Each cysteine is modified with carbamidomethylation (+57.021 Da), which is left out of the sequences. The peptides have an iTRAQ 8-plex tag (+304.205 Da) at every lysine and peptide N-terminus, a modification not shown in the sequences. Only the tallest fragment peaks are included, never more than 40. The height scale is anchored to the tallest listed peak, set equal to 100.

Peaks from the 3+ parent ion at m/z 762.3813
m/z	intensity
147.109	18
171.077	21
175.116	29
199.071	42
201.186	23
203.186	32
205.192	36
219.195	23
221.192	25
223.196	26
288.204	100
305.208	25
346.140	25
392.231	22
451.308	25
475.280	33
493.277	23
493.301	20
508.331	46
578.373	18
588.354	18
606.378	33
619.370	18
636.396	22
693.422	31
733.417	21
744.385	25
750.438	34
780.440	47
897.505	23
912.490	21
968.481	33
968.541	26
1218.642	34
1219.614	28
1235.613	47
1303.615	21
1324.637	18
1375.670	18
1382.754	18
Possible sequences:
  STLSSM(ox)GMSDAFNQGK: 60%
  STLSSMGM(ox)SDAFNQGK: 40%
The peaks do not settle the modification site.
Observed mass: 2284.122 Da
Explained peaks for the leading candidate: 475.280 (b(2)-H2O) | 493.301 (b(2)) | 508.331 (y(2)) | 578.373 (a(3)) | 588.354 (b(3)-H2O) | 606.378 (b(3)) | 619.370 (y(3)-NH3) | 636.396 (y(3)) | 733.417 (y(4)-NH3) | 750.438 (y(4)) | 780.440 (b(5)) | 897.505 (y(5)) | 968.541 (y(6)) | 1324.637 (b(11)-CH4SO)

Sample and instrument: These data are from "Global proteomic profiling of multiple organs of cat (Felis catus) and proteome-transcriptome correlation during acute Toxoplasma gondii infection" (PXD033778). Species of origin: Felis catus. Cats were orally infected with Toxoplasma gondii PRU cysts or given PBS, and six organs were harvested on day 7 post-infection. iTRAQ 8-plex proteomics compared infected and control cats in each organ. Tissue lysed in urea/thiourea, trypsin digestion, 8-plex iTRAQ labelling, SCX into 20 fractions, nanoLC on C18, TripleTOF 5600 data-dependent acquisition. Recorded for this sample: time: 7 days post-infection. Protein cleavage by trypsin. Measured on TripleTOF 5600.